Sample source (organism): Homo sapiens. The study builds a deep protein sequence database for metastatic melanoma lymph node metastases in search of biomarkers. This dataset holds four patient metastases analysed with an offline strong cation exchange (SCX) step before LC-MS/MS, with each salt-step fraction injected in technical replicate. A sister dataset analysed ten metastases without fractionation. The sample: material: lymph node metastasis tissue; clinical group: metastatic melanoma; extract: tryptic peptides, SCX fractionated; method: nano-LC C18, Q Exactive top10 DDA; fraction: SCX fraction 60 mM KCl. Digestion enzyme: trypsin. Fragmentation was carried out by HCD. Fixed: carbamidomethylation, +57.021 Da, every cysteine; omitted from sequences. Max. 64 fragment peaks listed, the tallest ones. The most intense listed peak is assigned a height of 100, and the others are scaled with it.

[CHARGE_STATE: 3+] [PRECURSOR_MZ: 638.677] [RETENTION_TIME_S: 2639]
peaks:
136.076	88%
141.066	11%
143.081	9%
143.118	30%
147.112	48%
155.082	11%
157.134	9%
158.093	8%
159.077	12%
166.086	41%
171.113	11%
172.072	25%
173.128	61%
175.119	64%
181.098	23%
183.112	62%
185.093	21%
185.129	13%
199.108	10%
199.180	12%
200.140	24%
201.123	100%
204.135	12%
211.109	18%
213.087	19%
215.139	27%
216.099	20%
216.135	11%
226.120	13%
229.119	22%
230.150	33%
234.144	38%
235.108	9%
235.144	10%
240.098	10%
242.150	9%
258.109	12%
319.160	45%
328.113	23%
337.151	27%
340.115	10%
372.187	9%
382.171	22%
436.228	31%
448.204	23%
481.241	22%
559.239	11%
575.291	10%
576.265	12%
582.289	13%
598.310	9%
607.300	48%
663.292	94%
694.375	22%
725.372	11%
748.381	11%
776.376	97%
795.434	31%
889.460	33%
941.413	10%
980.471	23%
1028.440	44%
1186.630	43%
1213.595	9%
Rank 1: Q[+0.9840]VGNVTKPTVIISQEGDK
ID confidence: 98%
Modifications: deamidation on Q1; Molecular formula: C82H140N22O30; Calculated mass: 1913.0106 Da; Share of listed intensity explained: 38%; Protein: Fatty acid-binding protein, brain (FABP7, O15540)
Assigned peaks: 147.11: y1+, 319.16: y3+, 448.20: y4+, 576.27: y5+, 663.29: y6+, 776.38: y7+, 889.46: y8+, 1186.63: y11+, 229.12: b2+, 559.24: y5-NH3+, 436.23: y8-H2O++, 211.11: b2-H2O+, 382.17: b4-H2O+, 481.24: b5-H2O+, 582.29: b6-H2O+, 201.12: a2+, 372.19: internal GNVT